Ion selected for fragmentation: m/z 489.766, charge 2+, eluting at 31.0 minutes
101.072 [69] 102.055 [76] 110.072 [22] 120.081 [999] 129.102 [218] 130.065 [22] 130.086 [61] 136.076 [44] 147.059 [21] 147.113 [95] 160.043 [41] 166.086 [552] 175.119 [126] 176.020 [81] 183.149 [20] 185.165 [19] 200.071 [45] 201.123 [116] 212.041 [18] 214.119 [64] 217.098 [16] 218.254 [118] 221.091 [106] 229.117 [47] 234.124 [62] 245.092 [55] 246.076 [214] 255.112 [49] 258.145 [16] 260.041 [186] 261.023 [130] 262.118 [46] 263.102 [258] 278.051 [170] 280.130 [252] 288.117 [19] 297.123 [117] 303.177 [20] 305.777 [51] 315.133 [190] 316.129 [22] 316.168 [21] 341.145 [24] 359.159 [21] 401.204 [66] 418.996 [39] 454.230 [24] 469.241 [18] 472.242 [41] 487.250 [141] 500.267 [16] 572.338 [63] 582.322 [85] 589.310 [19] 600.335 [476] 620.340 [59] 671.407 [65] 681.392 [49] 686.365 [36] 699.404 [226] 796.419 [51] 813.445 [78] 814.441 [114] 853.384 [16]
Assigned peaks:
mz,ion
102.055,immonium E
120.081,immonium F
166.086,y1
214.119,int VN
262.118,y2-H2O
263.102,y2-NH3
280.130,y2
288.117,int GTE
359.159,int AGTE
401.204,int GTEL
469.241,b5-H2O
487.250,b5
572.338,a6
582.322,b6-H2O
600.335,b6
671.407,a7
681.392,b7-H2O
699.404,b7
796.419,b8-NH3
813.445,b8
Putative IDs:
1) KAGTELVNF (98%)
Molecular formula: C44H71N11O14; Matched intensity: 55%

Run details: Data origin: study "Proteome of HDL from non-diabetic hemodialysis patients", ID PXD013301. The sample was prepared from Homo sapiens. Sample conditions: material: HDL from plasma; clinical group: hemodialysis, non-diabetic. The protease here was trypsin. Instrument used: Q Exactive.